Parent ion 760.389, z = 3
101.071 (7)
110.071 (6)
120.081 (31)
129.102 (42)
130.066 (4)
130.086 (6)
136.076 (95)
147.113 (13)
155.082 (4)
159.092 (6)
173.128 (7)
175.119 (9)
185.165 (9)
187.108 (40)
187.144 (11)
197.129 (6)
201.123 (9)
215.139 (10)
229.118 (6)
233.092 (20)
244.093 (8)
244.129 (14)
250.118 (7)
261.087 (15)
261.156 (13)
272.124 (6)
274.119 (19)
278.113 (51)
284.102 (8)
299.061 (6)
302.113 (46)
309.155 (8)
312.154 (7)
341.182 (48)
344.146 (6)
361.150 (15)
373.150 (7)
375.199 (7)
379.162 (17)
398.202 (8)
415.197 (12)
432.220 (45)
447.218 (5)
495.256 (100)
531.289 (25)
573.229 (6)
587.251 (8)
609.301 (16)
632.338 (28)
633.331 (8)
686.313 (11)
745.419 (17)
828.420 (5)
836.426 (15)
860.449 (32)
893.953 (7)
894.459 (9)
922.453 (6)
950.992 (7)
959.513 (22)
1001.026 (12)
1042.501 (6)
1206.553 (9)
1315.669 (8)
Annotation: y(1)+ +K at 147.113, y(2)+ +N at 261.156, y(3)+ +N at 375.199, y(4)+ +G at 432.220, y(5)+ +V at 531.289, y(6)+ +T at 632.338, y(7)+ +L at 745.419, y(8)+ +D at 860.449, y(9)+ +V at 959.513, y(12)+ +DQI at 1315.669, y(16)++ at 893.953, y(18)++ +TI at 1001.026, b(2)+ +YN at 278.113, b(3)+ +T at 379.162, b(10)+ at 1206.553, y(1)-H2O+ at 129.102, y(1)-NH3+ at 130.086, y(2)-NH3+ at 244.129, y(4)-NH3+ at 415.197, b(2)-NH3+ at 261.087, b(3)-H2O+ at 361.150, a(2)+ at 250.118, int. TV-CO at 173.128, int. TI-CO at 187.144, int. TI-H2O at 197.129, int. TV at 201.123, int. TI at 215.139, int. ID at 229.118, int. DQ at 244.093, int. IDD at 344.146, immonium Q at 101.071, immonium Y at 136.076, y(16)++ iso1 at 894.459
Best match: YNTIDDLKDQIVDLTVGNNK with an M+1 precursor
Confidence: fairly confident
Chemical formula: C98H160N26O36
Intensity explained: 55%
Source protein: Keratin, type I cytoskeletal 9 (KRT9, P35527)
Protein positions: 205-224
Observed mass: 2278.145 Da (M+1 peak)
Residues whose order the peaks leave open: Y1-N2, D5-K8, D9-Q10

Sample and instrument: Species sampled: Homo sapiens. Dissociation method: HCD.